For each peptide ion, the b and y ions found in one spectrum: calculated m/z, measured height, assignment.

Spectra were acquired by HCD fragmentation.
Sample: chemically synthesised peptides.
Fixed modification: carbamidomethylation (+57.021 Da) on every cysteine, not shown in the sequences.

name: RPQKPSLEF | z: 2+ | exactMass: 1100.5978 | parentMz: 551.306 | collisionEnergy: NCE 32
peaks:
(166.086,44%) <y(1)>
(254.161,24%) <b(2)>
(295.129,17%) <y(2)>
(382.220,35%) <b(3)>
(404.245,44%) <b(7) 2+>
(468.767,100%) <b(8) 2+>
(510.315,61%) <b(4)>
(592.298,25%) <y(5)>
(694.399,19%) <b(6)>
(807.484,72%) <b(7)>
(936.526,25%) <b(8)>

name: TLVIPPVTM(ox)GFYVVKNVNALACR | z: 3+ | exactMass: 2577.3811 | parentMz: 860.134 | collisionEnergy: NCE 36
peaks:
(175.119,7%) <y(1)>
(215.139,100%) <b(2)>
(314.207,45%) <b(3)>
(406.187,5%) <y(3)>
(590.308,8%) <y(5)>
(704.351,15%) <y(6)>
(803.419,11%) <y(7)>
(917.462,19%) <y(8)>
(1028.029,5%) <y(18) 2+>
(1045.557,43%) <y(9)>
(1076.556,14%) <y(19) 2+>
(1144.625,15%) <y(10)>
(1406.757,9%) <y(12)>
(1610.847,4%) <y(14)>

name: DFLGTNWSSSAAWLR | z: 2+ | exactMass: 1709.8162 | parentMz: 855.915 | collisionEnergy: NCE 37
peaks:
(175.119,35%) <y(1)>
(263.103,65%) <b(2)>
(288.203,16%) <y(2)>
(376.187,9%) <b(3)>
(433.208,4%) <b(4)>
(474.282,16%) <y(3)>
(534.256,1%) <b(5)>
(545.319,15%) <y(4)>
(616.357,14%) <y(5)>
(703.389,19%) <y(6)>
(790.421,45%) <y(7)>
(877.453,100%) <y(8)>
(1063.532,47%) <y(9)>
(1177.575,38%) <y(10)>
(1278.623,16%) <y(11)>
(1335.644,45%) <y(12)>
(1448.728,5%) <y(13)>

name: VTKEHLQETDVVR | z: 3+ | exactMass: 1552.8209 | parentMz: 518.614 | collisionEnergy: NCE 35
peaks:
(175.119,58%) <y(1)>
(201.123,34%) <b(2)>
(274.187,13%) <y(2)>
(373.256,18%) <y(3)>
(480.261,8%) <y(8) 2+>
(483.256,12%) <b(8) 2+>
(488.283,18%) <y(4)>
(548.791,31%) <y(9) 2+>
(589.330,27%) <y(5)>
(595.320,10%) <b(5)>
(613.312,17%) <y(10) 2+>
(677.360,70%) <y(11) 2+>
(718.373,40%) <y(6)>
(727.884,100%) <y(12) 2+>
(846.432,31%) <y(7)>
(959.516,26%) <y(8)>